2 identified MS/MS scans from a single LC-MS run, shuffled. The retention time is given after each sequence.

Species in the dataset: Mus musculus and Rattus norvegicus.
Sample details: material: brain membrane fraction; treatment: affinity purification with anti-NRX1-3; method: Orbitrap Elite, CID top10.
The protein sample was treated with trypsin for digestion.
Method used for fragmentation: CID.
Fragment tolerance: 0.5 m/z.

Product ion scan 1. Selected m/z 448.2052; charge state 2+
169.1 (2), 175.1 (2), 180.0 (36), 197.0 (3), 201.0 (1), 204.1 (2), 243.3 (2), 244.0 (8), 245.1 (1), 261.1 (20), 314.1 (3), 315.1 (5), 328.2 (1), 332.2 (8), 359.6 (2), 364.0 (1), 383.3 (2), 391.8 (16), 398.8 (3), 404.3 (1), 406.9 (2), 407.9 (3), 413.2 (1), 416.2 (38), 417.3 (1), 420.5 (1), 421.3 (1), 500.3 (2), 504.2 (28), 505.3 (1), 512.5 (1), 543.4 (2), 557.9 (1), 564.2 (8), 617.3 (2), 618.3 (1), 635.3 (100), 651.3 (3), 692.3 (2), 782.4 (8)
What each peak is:
204.1 y2
261.1 b2
314.1 y3-18
315.1 y3-17
332.2 y3
391.8 y7^2+
504.2 y5
505.3 y5 M+1
564.2 b5
635.3 y6
782.4 y7
Interpretation: LM(ox)MGDQGK - 99%
RT: 18.6 min

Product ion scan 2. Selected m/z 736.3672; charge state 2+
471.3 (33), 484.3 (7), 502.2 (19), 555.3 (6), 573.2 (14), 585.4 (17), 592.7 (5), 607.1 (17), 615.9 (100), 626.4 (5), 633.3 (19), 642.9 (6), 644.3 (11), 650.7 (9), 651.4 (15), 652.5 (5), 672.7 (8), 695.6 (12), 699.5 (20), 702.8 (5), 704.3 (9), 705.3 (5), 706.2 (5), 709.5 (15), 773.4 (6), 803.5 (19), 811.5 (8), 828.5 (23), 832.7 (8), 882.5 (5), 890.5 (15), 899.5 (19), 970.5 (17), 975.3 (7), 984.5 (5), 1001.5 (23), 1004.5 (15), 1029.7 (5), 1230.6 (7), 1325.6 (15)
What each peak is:
471.3 y4
484.3 b4-18
502.2 b4
555.3 b5-18
573.2 b5
585.4 y5
626.4 b6-18
644.3 b6
699.5 y6
773.4 b7
811.5 y7-17
828.5 y7
882.5 y8-17
899.5 y8
970.5 y9
984.5 b9-17
1001.5 b9
1325.6 b12
Interpretation: (fo)-VLNM(ox)AAENNPNIK - 85% / anything else - 15%
RT: 43.8 min